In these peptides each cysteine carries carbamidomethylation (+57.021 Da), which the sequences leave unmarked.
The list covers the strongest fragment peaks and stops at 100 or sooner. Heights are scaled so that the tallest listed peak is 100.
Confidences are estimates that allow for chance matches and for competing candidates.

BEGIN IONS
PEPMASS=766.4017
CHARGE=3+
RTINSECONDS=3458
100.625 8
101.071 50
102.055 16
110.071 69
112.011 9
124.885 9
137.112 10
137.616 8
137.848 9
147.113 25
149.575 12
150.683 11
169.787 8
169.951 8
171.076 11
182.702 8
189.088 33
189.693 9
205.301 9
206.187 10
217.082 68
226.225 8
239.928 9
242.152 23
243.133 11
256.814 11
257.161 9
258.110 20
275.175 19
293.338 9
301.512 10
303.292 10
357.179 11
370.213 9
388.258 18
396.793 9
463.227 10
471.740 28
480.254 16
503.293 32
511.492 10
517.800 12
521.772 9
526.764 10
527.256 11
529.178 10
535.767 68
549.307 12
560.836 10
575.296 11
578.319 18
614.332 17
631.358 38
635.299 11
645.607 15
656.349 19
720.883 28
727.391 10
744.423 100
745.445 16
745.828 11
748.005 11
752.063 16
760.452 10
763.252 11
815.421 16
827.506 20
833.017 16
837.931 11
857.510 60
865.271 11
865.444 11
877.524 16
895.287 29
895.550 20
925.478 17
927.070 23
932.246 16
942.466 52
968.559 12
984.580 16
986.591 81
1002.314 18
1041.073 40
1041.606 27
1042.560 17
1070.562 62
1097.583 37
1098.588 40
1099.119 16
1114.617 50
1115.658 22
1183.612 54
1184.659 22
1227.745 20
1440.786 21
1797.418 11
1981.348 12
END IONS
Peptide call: TDNDVRIQQLQEILQDLQK [99%]
Modifications: none
Mass error: -8.3 ppm
Intensity explained: 42%
Bonds covered: 11 of 18
From protein: Ankycorbin (RAI14, Q9P0K7)
Measured neutral mass: 2296.183 Da
Order not shown by the fragments: N3-Q8, L14-D16
Matched peaks: imm(Q) (101.071), imm(E) (102.055), y1 (147.113), a2 (189.088), b2 (217.082), y2-H2O (257.161), y2 (275.175), internal LQD (357.179), internal IQQ (370.213), y3 (388.258), b8-NH3²⁺ (463.227), b8²⁺ (471.740), b9-H2O²⁺ (526.764), b9-NH3²⁺ (527.256), b9²⁺ (535.767), b11²⁺ (656.349), y6-NH3 (727.391), y6 (744.423), y7 (857.510), b8 (942.466), y8-H2O (968.559), y17²⁺ (1041.073), y9-NH3 (1097.583), y18²⁺ (1098.588), y9 (1114.617), b10 (1183.612)

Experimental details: Source species: Homo sapiens. The technique used to fragment the peptides was HCD.